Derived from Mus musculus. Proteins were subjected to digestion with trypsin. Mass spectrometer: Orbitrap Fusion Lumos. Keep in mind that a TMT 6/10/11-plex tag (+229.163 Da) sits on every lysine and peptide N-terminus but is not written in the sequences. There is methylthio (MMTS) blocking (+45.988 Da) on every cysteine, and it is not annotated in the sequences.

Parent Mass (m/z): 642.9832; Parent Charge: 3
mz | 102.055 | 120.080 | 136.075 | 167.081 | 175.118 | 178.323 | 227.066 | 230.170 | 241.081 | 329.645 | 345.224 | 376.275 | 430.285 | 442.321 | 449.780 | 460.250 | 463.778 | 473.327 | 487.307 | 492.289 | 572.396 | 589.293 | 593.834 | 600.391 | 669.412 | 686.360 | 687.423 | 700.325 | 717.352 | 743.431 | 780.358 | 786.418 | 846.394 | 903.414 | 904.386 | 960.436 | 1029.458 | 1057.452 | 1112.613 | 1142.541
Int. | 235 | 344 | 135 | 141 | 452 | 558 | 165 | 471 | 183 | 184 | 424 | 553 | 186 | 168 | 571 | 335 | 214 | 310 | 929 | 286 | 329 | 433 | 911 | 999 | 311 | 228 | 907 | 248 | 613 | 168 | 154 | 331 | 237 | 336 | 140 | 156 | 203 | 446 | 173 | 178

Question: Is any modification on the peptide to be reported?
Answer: Yes, it is modified: phosphorylation on S7.

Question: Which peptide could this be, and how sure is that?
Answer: SLGLSLS[Phospho]GGEQEDAVR (very strong, 99%)

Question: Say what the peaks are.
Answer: 102.06 (E immonium), 175.12 (y1), 230.17 (whole tag), 345.22 (y3), 430.29 (b2), 460.25 (y4), 487.31 (b3), 572.40 (a4), 589.29 (y5), 600.39 (b4), 669.41 (b5-H2O), 687.42 (b5), 700.33 (y6-NH3), 717.35 (y6), 846.39 (y7), 903.41 (y8), 960.44 (y9), 1029.46 (y10-H3PO4), 1112.61 (b10-H3PO4), 1142.54 (y11-H3PO4)

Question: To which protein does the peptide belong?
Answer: N-acetyl-D-glucosamine kinase (Nagk, Q9QZ08), residues 70 to 85.

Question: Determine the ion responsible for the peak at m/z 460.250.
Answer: The ion observed at m/z 460.250 is y4. It represents the last 4 residues (DAVR), charge 1+.

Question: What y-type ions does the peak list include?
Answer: y1, y3, y4, y5, y6, y7, y8 and y9.